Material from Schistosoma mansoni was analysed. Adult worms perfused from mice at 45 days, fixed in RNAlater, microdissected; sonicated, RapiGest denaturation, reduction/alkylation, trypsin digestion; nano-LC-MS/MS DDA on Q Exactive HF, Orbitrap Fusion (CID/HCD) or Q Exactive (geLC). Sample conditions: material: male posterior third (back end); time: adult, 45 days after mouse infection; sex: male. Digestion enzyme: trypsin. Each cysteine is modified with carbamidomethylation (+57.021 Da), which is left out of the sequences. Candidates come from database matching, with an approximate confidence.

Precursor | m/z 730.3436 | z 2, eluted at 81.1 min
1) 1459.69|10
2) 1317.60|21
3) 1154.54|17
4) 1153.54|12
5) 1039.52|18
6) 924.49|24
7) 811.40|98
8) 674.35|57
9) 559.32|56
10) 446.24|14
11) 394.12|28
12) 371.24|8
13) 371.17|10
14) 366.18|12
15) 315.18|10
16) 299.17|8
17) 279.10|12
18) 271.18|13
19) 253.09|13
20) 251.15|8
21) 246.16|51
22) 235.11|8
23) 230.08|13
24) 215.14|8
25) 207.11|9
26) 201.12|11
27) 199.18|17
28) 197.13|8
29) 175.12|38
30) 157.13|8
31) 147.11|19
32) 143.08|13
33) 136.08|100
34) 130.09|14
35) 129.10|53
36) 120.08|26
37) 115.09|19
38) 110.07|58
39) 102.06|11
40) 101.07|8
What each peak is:
175.12: y1
246.16: y2
446.24: y4
559.32: y5
674.35: y6
811.40: y7
924.49: y8
1039.52: y9
1154.54: y10
1317.60: y11
143.08: b2
115.09: a2
1459.69: parent
207.11: int AY-CO
235.11: int AY
251.15: int LH
253.09: int HD
279.10: int YD
366.18: int DLH
394.12: int YDD
102.06: Imm-E
110.07: Imm-H
136.08: Imm-Y
Potential peptides:
  AAYDDLHDLAEAR (confidence 99%)
Chemical formula: C62H94N18O23 | Calculated mass: 1458.6739 Da | Precursor error: -0.9 ppm | Cleavages seen: 10 of 12 | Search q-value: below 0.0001 | Protein match: Spectrin beta chain (A0A3Q0KNV9) | Location: 622-634 | Species: Schistosoma mansoni